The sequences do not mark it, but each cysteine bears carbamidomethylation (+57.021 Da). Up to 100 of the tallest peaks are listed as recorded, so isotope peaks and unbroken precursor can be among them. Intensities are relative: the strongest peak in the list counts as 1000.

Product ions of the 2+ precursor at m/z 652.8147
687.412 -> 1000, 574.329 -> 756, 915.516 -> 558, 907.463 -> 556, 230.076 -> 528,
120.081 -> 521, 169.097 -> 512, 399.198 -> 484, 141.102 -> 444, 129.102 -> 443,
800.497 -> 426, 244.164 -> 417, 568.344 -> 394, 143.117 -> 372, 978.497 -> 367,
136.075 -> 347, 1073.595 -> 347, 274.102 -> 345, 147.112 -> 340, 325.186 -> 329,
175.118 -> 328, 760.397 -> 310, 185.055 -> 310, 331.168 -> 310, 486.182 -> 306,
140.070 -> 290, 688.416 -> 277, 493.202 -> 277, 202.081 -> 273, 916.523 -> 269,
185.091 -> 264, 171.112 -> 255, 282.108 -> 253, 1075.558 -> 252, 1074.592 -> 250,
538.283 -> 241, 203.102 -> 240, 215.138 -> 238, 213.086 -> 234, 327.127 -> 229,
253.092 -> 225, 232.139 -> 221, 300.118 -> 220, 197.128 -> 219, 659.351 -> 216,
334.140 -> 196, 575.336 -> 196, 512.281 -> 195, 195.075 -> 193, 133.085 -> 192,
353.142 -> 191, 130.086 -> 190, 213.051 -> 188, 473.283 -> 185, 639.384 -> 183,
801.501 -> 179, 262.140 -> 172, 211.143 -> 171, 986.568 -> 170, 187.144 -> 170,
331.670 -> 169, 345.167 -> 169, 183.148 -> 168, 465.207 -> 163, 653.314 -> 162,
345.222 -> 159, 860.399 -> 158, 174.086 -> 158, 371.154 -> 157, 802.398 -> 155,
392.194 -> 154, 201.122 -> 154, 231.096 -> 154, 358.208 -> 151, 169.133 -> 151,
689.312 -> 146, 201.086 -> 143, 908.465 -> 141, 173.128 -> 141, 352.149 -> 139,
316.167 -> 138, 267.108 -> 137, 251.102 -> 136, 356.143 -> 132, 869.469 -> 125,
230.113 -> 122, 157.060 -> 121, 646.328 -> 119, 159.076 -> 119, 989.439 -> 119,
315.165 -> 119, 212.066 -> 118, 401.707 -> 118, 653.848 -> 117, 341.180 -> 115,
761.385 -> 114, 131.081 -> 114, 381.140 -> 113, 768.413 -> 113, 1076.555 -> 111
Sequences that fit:
* DNPAFTFLHDK [99%]
Chemical formula: C60H85N15O18
Calculated monoisotopic mass: 1303.6197 Da
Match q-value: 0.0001
Organism: Mus musculus
Observed mass: 1303.615 Da
Residues whose order the peaks leave open: D1-N2
Peak identities:
147.112,y1+
262.140,y2+
399.198,y3+
512.281,y4+
659.351,y5+
760.397,y6+
907.463,y7+
978.497,y8+
1075.558,y9+
538.283,y9++
230.076,b2+
327.127,b3+
129.102,y1-H2O+
130.086,y1-NH3+
212.066,b2-H2O+
213.051,b2-NH3+
381.140,b4-NH3+
202.081,a2+
316.167,internal PAF
120.081,F immonium
908.465,y7+ isotope
1076.555,y9+ isotope
Further peaks fit a co-eluting peptide: ETSADILTQIGR/2 at m/z 652.34, with y1+ 175.118, b2+ 231.096, y2+ 232.139, y3+ 345.222, y4+ 473.283, y5+ 574.329, y6+ 687.412, y7+ 800.497, y10+ 1073.595

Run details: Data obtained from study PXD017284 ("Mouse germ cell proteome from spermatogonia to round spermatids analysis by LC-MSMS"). Source species: Mus musculus. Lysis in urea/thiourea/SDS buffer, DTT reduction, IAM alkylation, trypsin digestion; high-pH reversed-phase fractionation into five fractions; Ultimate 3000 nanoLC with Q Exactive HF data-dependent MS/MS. Sample conditions: material: male germ cells; fraction: fraction 2. Digestion protease: trypsin. Spectra were acquired by HCD fragmentation; the instrument was Q Exactive HF.